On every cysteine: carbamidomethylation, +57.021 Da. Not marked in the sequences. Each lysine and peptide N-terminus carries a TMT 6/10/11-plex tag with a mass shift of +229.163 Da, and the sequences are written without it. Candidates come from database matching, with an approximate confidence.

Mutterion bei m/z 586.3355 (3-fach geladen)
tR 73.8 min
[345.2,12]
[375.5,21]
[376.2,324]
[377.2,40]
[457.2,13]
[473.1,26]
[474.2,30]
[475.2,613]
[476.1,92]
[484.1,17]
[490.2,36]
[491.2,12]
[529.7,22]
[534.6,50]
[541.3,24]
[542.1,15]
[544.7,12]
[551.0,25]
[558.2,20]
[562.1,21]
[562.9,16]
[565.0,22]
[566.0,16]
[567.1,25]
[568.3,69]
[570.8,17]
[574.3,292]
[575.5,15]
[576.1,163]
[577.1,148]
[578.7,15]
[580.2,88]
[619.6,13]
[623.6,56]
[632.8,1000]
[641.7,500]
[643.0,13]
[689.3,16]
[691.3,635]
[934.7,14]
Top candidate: VYSCDLTTLVK
Estimated probability: 90%
Lower-ranked matches: n/a
Formula: C73[13C]8H135N15[15N]2O23S
Calculated monoisotopic mass: 1755.9847 Da
Error: +0.0 ppm
Bonds covered: 2 of 10
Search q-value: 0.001
Measured neutral mass: 1755.985 Da
Order not fixed by the main ion series: V1-L9
Ion assignments: 376.2 is y1, 377.2 is y1 13C, 474.2 is b2-H2O, 475.2 is y2, 476.1 is y2 13C, 576.1 is b8-H2O++, 641.7 is b9++, 691.3 is b10++

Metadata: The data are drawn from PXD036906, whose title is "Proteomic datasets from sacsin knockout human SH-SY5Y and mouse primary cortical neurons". Species sampled: Mus musculus. The enzyme used for digestion was trypsin. Fragmentation = CID. The fragment scans are low resolution (about ±0.5 m/z).